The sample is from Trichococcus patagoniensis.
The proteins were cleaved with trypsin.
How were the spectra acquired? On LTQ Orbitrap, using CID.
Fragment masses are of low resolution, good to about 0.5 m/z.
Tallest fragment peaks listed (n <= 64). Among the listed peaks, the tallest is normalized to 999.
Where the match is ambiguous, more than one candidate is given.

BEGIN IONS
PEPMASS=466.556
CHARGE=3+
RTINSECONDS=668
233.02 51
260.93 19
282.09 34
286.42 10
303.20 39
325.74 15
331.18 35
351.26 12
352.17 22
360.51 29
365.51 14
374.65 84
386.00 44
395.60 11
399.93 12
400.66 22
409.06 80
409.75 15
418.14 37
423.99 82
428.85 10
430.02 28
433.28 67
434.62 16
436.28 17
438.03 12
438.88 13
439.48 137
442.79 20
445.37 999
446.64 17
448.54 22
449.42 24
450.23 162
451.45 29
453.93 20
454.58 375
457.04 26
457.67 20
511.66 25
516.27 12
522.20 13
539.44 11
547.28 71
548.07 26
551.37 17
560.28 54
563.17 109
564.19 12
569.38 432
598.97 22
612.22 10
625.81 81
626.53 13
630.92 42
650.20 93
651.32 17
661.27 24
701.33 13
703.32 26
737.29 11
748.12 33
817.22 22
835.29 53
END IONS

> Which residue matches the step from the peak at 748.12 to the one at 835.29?
It works out to 87.17, which fits serine (S) (residue mass 87.03).

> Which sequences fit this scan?
1) M(ox)IDRESSLM(ox)QR, 0.99

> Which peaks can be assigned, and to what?
m/z 233.02: a2
m/z 303.20: y2
m/z 331.18: b5(2+)
m/z 374.65: b6(2+)
m/z 409.06: b7-18(2+)
m/z 418.14: b7(2+)
m/z 450.23: y3
m/z 511.66: y8(2+)
m/z 563.17: y4
m/z 564.19: y4+i
m/z 569.38: y9(2+)
m/z 625.81: y10(2+)
m/z 650.20: y5
m/z 651.32: y5+i
m/z 661.27: b5
m/z 748.12: b6
m/z 817.22: b7-18
m/z 835.29: b7

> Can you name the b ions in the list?
b5, b6 and b7.